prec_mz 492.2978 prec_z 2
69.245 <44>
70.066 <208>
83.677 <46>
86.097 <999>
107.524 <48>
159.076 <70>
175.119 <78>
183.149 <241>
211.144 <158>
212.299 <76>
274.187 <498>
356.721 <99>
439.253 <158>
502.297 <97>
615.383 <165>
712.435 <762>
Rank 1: TGIPLIDVR 0.99
Calculated monoisotopic mass: 982.5811 Da
Precursor mass error: -0.1 ppm
Share of listed intensity explained: 94%
From protein: Rhodanese-like domain-containing protein (NMQ05_03655, A0ACD4B827)
Protein positions: 13-21
Measured neutral mass: 982.581 Da
Annotated peaks: Imm-P at 70.066 | Imm-L/I at 86.097 | b(2) at 159.076 | y(1) at 175.119 | internal IP-CO at 183.149 | internal IP at 211.144 | y(2) at 274.187 | y(6)(2+) at 356.721 | internal PLID at 439.253 | y(4) at 502.297 | y(5) at 615.383 | y(6) at 712.435

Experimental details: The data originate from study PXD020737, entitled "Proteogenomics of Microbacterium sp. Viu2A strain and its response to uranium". The specimen is from Microbacterium sp. Sample details: strain: Viu2A. The proteins had been digested by trypsin. Instrument of acquisition: Q Exactive HF.